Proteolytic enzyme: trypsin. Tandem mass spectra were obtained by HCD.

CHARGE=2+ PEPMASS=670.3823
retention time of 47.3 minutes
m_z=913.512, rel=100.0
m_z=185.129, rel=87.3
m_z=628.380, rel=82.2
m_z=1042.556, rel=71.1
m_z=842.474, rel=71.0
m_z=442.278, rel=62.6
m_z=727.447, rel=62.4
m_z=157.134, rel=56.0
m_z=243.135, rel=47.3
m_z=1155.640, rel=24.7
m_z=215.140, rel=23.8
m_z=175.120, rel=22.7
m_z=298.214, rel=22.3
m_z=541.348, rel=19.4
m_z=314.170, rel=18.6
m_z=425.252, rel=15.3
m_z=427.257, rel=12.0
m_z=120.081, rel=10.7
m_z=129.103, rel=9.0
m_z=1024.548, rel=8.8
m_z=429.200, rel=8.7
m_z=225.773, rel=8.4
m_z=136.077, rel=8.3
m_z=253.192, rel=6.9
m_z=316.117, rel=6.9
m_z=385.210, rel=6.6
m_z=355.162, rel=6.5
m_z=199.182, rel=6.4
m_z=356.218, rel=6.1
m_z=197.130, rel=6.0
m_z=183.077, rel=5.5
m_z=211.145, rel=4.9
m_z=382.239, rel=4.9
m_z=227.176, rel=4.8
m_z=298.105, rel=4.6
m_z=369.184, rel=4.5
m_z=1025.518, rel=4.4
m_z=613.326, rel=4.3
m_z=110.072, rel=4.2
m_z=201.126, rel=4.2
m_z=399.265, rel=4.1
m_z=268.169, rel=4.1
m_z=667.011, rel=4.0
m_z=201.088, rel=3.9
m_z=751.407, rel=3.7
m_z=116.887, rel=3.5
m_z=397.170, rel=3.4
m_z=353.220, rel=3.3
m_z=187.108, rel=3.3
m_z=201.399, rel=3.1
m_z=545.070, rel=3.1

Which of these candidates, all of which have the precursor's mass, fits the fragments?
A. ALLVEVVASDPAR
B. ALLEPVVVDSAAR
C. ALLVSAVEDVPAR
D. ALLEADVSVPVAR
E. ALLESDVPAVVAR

Option D, ALLEADVSVPVAR.

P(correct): 99%
Matched peaks: 157.134 is a2, 175.120 is y1, 183.077 is int(EA-H2O), 185.129 is b2, 187.108 is int(VS), 197.130 is int(VP), 199.182 is int(LL-CO), 201.088 is int(EA), 215.140 is int(LE-CO), 227.176 is int(LL), 243.135 is int(LE), 268.169 is int(PVA), 298.105 is int(EAD-H2O), 298.214 is b3, 314.170 is int(LEA), 316.117 is int(EAD), 356.218 is int(LLE), 425.252 is y4-NH3, 427.257 is b4, 429.200 is int(LEAD), 442.278 is y4, 541.348 is y5, 613.326 is b6, 628.380 is y6, 727.447 is y7, 842.474 is y8, 913.512 is y9, 1024.548 is y10-H2O, 1042.556 is y10, 1155.640 is y11